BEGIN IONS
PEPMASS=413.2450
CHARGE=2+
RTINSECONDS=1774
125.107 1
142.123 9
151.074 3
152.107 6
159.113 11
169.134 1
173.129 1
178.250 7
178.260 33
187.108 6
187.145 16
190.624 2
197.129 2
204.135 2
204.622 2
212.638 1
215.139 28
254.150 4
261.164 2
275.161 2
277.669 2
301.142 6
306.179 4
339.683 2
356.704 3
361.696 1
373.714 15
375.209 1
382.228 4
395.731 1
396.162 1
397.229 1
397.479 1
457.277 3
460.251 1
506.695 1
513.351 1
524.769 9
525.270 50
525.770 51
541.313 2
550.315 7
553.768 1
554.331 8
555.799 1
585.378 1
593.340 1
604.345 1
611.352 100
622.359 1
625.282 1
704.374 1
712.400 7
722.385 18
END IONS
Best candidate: LTGPPGVGK (99%)
Chemical formula: C37H64N10O11; Theoretical neutral mass: 824.4756 Da; Error: -0.2 ppm; Matched intensity: 42%; Protein match: Cancer-related nucleoside-triphosphatase (NTPCR, Q9BSD7); Organism: Homo sapiens; Observed mass: 824.475 Da
Explained peaks:
m/z 187.108: y2-NH3
m/z 187.145: a2
m/z 197.129: b2-H2O
m/z 204.135: y2
m/z 215.139: b2
m/z 254.150: b3-H2O
m/z 277.669: y6^2+
m/z 306.179: y7^2+
m/z 356.704: y8^2+
m/z 457.277: y5
m/z 554.331: y6
m/z 604.345: b7-H2O
m/z 611.352: y7
m/z 622.359: b7
m/z 712.400: y8

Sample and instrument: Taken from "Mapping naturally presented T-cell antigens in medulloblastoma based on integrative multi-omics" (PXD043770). Species of origin: Homo sapiens. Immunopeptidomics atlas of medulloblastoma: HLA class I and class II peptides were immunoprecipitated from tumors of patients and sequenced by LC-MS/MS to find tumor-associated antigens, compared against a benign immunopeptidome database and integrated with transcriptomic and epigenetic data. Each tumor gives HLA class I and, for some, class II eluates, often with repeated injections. The peptides were measured without protease digestion. How were the spectra acquired? On Orbitrap Fusion Lumos, using CID.